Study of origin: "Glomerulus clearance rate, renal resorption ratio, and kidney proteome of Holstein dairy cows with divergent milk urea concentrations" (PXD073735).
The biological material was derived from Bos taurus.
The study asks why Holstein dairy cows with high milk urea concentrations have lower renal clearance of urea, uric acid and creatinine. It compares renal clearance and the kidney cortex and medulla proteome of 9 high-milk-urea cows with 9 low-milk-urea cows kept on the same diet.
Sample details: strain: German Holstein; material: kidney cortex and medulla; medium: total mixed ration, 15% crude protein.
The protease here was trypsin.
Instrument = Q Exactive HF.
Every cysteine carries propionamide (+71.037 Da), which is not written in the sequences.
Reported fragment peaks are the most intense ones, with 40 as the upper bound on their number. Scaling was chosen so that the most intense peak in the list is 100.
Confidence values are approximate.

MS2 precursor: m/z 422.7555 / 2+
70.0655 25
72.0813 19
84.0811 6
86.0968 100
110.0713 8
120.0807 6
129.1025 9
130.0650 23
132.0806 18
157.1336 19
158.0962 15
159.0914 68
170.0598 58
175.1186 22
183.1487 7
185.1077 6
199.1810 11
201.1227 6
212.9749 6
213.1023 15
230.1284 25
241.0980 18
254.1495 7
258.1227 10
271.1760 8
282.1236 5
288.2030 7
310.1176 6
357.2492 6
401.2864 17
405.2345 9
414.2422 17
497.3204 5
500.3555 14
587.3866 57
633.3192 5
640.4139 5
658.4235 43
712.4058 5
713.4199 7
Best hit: WASVLLR
ID confidence: 99%
Mods: none; Monoisotopic mass: 843.4967 Da; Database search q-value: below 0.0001; Protein: Vitamin K epoxide reductase complex subunit 1 (VKORC1, Q6B4J2); Position in protein: 101-107; Taxon: Bos taurus
Explained peaks:
70.0655 25 unknown
72.0813 19 imm. V
84.0811 6 unknown
86.0968 100 imm. L/I
110.0713 8 unknown
120.0807 6 unknown
129.1025 9 unknown
130.0650 23 unknown
132.0806 18 unknown
157.1336 19 unknown
158.0962 15 unknown
159.0914 68 imm. W
170.0598 58 unknown
175.1186 22 y_1
183.1487 7 unknown
185.1077 6 unknown
199.1810 11 unknown
201.1227 6 unknown
212.9749 6 unknown
213.1023 15 unknown
230.1284 25 a_2
241.0980 18 unknown
254.1495 7 unknown
258.1227 10 b_2
271.1760 8 y_2-NH3
282.1236 5 unknown
288.2030 7 y_2
310.1176 6 unknown
357.2492 6 unknown
401.2864 17 y_3
405.2345 9 unknown
414.2422 17 p-NH3++
497.3204 5 unknown
500.3555 14 y_4
587.3866 57 y_5
633.3192 5 unknown
640.4139 5 y_6-H2O
658.4235 43 y_6
712.4058 5 unknown
713.4199 7 unknown